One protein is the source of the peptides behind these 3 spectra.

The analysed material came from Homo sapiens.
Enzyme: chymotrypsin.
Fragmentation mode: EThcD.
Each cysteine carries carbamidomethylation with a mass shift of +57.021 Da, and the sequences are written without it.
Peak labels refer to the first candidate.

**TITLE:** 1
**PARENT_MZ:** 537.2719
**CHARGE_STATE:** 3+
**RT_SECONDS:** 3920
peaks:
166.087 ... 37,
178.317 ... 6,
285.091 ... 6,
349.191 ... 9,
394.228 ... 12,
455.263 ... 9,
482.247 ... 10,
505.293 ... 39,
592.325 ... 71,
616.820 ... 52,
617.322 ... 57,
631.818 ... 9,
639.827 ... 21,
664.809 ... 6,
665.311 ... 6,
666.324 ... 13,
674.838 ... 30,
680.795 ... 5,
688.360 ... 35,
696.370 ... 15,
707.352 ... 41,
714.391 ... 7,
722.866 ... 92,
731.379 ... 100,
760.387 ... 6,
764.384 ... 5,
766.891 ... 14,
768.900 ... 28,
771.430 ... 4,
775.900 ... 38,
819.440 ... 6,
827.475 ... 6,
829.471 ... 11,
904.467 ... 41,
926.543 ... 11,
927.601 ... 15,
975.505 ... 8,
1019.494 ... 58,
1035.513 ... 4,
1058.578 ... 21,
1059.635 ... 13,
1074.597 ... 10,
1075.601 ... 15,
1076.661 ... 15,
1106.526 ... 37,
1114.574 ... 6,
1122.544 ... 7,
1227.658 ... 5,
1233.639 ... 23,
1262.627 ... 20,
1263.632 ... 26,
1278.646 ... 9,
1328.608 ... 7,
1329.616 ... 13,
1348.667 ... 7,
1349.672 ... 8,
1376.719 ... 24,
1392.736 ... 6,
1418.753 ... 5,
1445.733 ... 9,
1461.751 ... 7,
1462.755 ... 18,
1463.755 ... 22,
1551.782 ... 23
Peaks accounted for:
- 166.087: y1
- 764.384: y7
- 1035.513: y9
- 1122.544: y10
- 1278.646: y11
- 639.827: y11(2+)
- 696.370: y12(2+)
- 904.467: z8
- 1019.494: z9
- 1106.526: z10
- 1262.627: z11
- 631.818: z11(2+)
- 688.360: z12(2+)
- 1462.755: z13
- 666.324: b12(2+)
- 722.866: b13(2+)
- 349.191: c3
- 505.293: c4
- 592.325: c5
- 707.352: c6
- 1233.639: c11
- 617.322: c11(2+)
- 1348.667: c12
- 674.838: c12(2+)
- 1461.751: c13
- 731.379: c13(2+)
- 1263.632: z11+1
- 1376.719: z12+1
- 1463.755: z13+1
- 1349.672: c12 13C
Interpretation: MSIRSDRSVPSDIF
Estimated confidence: very strong, 99%

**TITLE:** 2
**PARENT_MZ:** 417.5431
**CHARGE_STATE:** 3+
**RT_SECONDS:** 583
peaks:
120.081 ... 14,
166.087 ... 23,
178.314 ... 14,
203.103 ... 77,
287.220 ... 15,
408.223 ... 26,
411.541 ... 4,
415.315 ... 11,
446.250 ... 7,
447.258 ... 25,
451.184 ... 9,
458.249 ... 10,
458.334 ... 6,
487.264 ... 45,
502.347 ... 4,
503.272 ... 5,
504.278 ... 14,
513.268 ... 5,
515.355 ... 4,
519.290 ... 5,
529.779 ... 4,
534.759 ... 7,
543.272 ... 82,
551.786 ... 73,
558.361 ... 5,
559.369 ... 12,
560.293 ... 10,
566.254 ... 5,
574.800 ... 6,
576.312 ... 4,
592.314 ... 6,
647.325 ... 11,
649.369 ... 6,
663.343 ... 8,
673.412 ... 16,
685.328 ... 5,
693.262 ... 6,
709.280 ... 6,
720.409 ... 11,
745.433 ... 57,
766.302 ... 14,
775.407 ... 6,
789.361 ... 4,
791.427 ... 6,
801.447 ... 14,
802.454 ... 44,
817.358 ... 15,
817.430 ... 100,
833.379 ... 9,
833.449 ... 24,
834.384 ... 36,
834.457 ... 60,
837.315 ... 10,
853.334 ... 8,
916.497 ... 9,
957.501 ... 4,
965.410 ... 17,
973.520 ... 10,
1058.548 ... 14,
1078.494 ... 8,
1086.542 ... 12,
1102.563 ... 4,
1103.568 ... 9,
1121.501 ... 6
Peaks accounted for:
- 166.087: y1
- 709.280: y6
- 766.302: y7
- 853.334: y8
- 693.262: z6
- 837.315: z8
- 965.410: z9
- 1078.494: z10
- 543.272: b10(2+)
- 287.220: c2
- 415.315: c3
- 502.347: c4
- 559.369: c5
- 673.412: c6
- 802.454: c7
- 916.497: c8
- 973.520: c9
- 487.264: c9(2+)
- 1102.563: c10
- 551.786: c10(2+)
- 451.184: z4+1
- 534.759: b10-17(2+)
- 558.361: c5-1
- 801.447: c7-1
- 411.541: p-18(3+)
- 120.081: imm. F
Interpretation: RIKSGNENGEF
Estimated confidence: very strong, 99%

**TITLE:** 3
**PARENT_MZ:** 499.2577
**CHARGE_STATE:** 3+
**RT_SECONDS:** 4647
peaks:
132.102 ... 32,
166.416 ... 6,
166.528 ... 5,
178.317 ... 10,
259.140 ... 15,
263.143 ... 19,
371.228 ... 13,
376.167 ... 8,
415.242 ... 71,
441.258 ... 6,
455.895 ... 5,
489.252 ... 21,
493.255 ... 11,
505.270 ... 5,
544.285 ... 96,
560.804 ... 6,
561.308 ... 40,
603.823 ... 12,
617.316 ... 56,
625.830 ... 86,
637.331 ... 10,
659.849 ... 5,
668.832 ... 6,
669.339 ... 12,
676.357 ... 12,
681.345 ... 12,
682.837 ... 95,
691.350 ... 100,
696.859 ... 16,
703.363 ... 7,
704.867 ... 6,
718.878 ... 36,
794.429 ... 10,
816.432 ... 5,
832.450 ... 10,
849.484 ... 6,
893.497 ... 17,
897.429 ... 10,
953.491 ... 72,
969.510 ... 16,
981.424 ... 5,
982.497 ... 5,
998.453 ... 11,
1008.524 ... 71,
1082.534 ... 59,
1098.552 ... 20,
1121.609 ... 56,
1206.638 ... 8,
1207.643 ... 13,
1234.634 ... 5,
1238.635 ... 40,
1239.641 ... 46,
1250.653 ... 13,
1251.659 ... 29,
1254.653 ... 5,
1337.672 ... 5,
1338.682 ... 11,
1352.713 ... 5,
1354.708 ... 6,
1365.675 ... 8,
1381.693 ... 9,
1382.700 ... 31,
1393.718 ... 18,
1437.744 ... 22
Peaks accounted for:
- 132.102: y1
- 263.143: y2
- 505.270: y4
- 832.450: y7
- 969.510: y8
- 1098.552: y9
- 1254.653: y10
- 676.357: y11(2+)
- 704.867: y12(2+)
- 376.167: z3
- 489.252: z4
- 816.432: z7
- 953.491: z8
- 1082.534: z9
- 1238.635: z10
- 696.859: z12(2+)
- 617.316: b11(2+)
- 682.837: b12(2+)
- 259.140: c3
- 415.242: c4
- 544.285: c5
- 681.345: c6
- 794.429: c7
- 893.497: c8
- 1008.524: c9
- 1121.609: c10
- 561.308: c10(2+)
- 1250.653: c11
- 625.830: c11(2+)
- 1381.693: c12
- 691.350: c12(2+)
- 1239.641: z10+1
- 1393.718: z12+1
- 493.255: p-18(3+)
Interpretation: SGPREHIVDLEML
Estimated confidence: very strong, 99%

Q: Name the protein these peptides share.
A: EGF-containing fibulin-like extracellular matrix protein 1 (EFEMP1, Q12805).

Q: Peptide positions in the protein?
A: MSIRSDRSVPSDIF (398-411), RIKSGNENGEF (427-437), SGPREHIVDLEML (456-468).

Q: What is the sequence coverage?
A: Of the 493 residues in the protein, the peptides cover 38, or 8%.